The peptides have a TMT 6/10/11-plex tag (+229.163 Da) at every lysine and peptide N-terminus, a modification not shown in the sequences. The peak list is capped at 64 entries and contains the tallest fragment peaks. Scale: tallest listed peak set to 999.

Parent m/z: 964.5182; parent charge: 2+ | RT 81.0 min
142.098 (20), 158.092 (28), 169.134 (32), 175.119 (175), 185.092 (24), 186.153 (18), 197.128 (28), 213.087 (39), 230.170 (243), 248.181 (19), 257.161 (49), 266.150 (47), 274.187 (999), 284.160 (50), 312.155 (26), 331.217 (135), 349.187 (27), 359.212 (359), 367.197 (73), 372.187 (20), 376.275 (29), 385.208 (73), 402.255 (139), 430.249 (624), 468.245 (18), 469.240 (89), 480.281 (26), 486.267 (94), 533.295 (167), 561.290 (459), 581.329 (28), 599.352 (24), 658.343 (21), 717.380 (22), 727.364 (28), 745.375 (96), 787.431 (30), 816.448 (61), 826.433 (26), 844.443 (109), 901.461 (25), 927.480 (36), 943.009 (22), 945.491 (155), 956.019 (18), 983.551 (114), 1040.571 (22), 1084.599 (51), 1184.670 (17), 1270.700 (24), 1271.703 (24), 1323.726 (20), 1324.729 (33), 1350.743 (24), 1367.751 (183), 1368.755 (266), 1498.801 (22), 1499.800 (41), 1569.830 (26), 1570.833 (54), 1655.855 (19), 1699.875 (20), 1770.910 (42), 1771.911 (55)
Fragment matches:
  158.092 y1-NH3
  169.134 int PV-CO
  175.119 y1
  185.092 int PS
  197.128 int PV
  213.087 int PD
  230.170 intact tag
  257.161 y2-NH3
  266.150 int PSV-H2O
  274.187 y2
  284.160 int PSV
  312.155 int PDV
  331.217 a1
  359.212 b1
  372.187 y3-NH3
  385.208 int PSVT
  402.255 a2
  430.249 b2
  469.240 y4-NH3
  486.267 y4
  533.295 a3
  561.290 b3
  581.329 int PSVTPV
  599.352 y5
  658.343 b4
  717.380 a5
  727.364 b5-H2O
  745.375 b5
  787.431 y7
  816.448 a6
  826.433 b6-H2O
  844.443 b6
  927.480 b7-H2O
  945.491 b7
  983.551 y9
  1084.599 y10
  1270.700 y12
  1271.703 y12 isotope
  1367.751 y13
  1368.755 y13 isotope
  1498.801 y14
  1569.830 y15
Best hit: EAMPSVTPVSTIPDVR
ID confidence: 99%
PTMs: only the fixed ones; Calculated monoisotopic mass: 1927.0288 Da; Matched intensity: 89%; Bonds covered: 12 of 15; Protein: Ankyrin 2, isoform U (Ank2, M9MRX4); Residues: 5463-5478; Protein's organism: Drosophila melanogaster; Stretches of unproven order: P8-V9, S10-T11, P13-D14

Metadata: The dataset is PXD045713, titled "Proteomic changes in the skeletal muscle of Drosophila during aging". Species of origin: Drosophila melanogaster. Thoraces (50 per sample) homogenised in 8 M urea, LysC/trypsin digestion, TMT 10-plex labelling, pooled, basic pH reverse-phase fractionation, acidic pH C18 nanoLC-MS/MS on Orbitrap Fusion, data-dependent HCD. Recorded for this sample: run type: fraction series; strain: w1118; material: thorax (skeletal muscle), male; mixed conditions: age 1 week and 8 weeks; fraction: 12. The digesting enzyme was trypsin. Run on Orbitrap Fusion, fragmented with HCD.